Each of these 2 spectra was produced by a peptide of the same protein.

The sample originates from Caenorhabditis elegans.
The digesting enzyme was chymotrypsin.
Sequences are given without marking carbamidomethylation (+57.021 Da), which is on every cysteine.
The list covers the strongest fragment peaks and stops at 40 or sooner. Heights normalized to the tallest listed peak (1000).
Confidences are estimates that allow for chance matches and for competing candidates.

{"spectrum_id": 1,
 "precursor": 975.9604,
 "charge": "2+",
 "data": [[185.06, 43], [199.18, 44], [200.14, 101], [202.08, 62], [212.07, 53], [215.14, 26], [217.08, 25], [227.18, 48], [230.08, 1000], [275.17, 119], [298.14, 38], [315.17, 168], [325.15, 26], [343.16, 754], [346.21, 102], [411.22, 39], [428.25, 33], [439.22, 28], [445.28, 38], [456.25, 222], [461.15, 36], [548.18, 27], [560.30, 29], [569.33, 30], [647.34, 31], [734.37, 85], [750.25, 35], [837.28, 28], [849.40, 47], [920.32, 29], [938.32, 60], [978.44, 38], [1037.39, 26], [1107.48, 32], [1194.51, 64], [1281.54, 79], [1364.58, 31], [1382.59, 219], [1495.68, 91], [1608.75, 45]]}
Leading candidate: DNILITSSEEDSSDVAKQ - 0.99
Ions assigned:
  199.18 internal-IL-CO
  200.14 internal-AK
  202.08 a2
  212.07 b2-H2O
  215.14 internal-IT
  217.08 internal-SE
  227.18 internal-IL
  230.08 b2
  275.17 y2
  315.17 a3
  325.15 b3-H2O
  343.16 b3
  346.21 y3
  428.25 y4-NH3
  439.22 b4-NH3
  445.28 y4
  456.25 b4
  461.15 internal-SEED
  560.30 y5
  569.33 b5
  647.34 y6
  734.37 y7
  849.40 y8
  978.44 y9
  1107.48 y10
  1194.51 y11
  1281.54 y12
  1364.58 y13-H2O
  1382.59 y13
  1495.68 y14
  1608.75 y15

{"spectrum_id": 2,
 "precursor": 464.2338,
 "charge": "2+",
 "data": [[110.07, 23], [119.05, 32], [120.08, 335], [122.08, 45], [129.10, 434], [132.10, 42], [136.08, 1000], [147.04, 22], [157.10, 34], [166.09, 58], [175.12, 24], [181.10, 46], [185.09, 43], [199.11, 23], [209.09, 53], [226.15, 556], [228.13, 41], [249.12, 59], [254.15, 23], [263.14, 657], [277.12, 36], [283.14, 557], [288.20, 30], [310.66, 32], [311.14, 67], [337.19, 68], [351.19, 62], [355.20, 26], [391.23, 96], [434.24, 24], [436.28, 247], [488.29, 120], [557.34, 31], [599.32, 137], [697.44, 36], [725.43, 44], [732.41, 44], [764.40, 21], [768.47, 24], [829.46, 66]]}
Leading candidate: YFEPKPF - 0.99
Ions assigned:
  120.08 imm F
  136.08 imm Y
  166.09 y1
  226.15 internal-PK
  249.12 internal-FE-CO
  263.14 y2
  277.12 internal-FE
  283.14 a2
  311.14 b2
  337.19 internal-EPK-H2O
  355.20 internal-EPK
  391.23 y3
  488.29 y4
  599.32 y5-H2O
  764.40 y6

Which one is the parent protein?
Calnexin (cnx-1, P34652).

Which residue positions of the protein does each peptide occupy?
YFEPKPF (399-405), DNILITSSEEDSSDVAKQ (428-445).

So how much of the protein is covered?
They account for 25 of the protein's 619 residues (4%).